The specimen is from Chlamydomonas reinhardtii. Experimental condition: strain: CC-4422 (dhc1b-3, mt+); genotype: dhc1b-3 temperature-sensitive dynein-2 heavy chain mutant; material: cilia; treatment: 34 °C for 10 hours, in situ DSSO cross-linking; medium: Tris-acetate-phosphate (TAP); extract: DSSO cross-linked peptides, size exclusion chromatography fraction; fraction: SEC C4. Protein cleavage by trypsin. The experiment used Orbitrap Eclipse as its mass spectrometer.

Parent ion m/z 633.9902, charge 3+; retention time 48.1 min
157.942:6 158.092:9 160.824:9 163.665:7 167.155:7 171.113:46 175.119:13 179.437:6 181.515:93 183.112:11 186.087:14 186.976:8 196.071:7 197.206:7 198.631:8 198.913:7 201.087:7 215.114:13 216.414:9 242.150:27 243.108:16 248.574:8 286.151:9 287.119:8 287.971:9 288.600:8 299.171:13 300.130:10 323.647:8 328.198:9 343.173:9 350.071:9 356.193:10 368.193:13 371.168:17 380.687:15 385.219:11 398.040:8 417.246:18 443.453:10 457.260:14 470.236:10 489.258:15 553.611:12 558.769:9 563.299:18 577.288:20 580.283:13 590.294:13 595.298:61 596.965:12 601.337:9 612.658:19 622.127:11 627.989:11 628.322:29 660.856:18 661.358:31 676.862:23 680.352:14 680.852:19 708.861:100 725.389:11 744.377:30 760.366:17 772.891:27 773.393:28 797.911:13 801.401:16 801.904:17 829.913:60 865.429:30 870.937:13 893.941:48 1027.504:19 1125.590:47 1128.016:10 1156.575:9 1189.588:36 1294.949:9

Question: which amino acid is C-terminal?
Residue: arginine (R).

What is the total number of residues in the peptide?
Residues: 20.

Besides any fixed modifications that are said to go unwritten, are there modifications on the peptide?
Yes, it is modified: oxidation on M13.

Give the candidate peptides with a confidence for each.
IGAGGGAGGLPDM[Oxidation]GIKDLER (prob. 99%)

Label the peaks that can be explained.
| m/z | ion |
|---|---|
| 158.092 | y(1)-NH3 |
| 171.113 | b(2) |
| 175.119 | y(1) |
| 186.087 | int. GAG |
| 242.150 | b(3) |
| 243.108 | int. GAGG |
| 286.151 | y(2)-H2O |
| 299.171 | b(4) |
| 328.198 | a(5) |
| 356.193 | b(5) |
| 417.246 | y(3) |
| 457.260 | y(8)-CH4SO 2+ |
| 489.258 | y(8) 2+ |
| 553.611 | y(17) 3+ |
| 563.299 | y(10)-CH4SO 2+ |
| 577.288 | y(18) 3+ |
| 580.283 | b(9)-H2O |
| 595.298 | y(10) 2+ |
| 612.658 | prec-CH4SO 3+ |
| 627.989 | prec-H2O 3+ |
| 628.322 | prec-NH3 3+ |
| 676.862 | y(13)-CH4SO 2+ |
| 680.352 | y(12) 2+ |
| 680.852 | y(12) 2+ isotope |
| 708.861 | y(13) 2+ |
| 744.377 | y(14) 2+ |
| 772.891 | y(15) 2+ |
| 773.393 | y(15) 2+ isotope |
| 797.911 | y(17)-CH4SO 2+ |
| 801.401 | y(16) 2+ |
| 801.904 | y(16) 2+ isotope |
| 829.913 | y(17) 2+ |
| 865.429 | y(18) 2+ |
| 893.941 | y(19) 2+ |
| 1125.590 | y(10)-CH4SO |
| 1189.588 | y(10) |